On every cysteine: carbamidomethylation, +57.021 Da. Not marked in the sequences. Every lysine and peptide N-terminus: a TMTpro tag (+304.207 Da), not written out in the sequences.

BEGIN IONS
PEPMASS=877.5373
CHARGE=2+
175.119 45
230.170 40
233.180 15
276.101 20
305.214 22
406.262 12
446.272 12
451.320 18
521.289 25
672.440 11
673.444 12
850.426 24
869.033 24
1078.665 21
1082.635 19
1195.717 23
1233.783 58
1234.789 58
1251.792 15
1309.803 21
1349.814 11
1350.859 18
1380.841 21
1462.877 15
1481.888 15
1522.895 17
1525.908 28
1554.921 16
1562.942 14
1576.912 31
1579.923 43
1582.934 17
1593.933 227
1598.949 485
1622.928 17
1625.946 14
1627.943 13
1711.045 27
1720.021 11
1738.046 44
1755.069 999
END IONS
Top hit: TDKELIATVR
Certainty: 90%
Elemental formula: C65[13C]14H138N16[15N]4O23; Precursor error: +0.3 ppm; Matched intensity: 12%; Bonds covered: 6 of 9; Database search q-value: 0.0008; Protein: Flotillin (FLOT2, A0A9F2WM40); Residues: 266-275; Protein's organism: Python bivittatus; Precursor neutral mass: 1753.060 Da; Order not shown by the fragments: K3-E4, A7-V9
Fragment matches:
m/z 175.119: y1
m/z 446.272: y4
m/z 672.440: y6
m/z 1233.783: y8
m/z 406.262: b1
m/z 521.289: b2
m/z 1082.635: b4
m/z 1195.717: b5
m/z 1462.877: b8-H2O
m/z 1562.942: b9-NH3
m/z 305.214: intact tag
m/z 1234.789: y8 13C

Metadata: The sample comes from Python bivittatus. Sample details: material: heart ventricle tissue; mixed: pooled feeding timepoints (TMT multiplex). Proteins were cut into peptides with trypsin. The instrument was Q Exactive HF-X. Where isotope peaks gave a fragment's charge, it was converted to its singly charged m/z.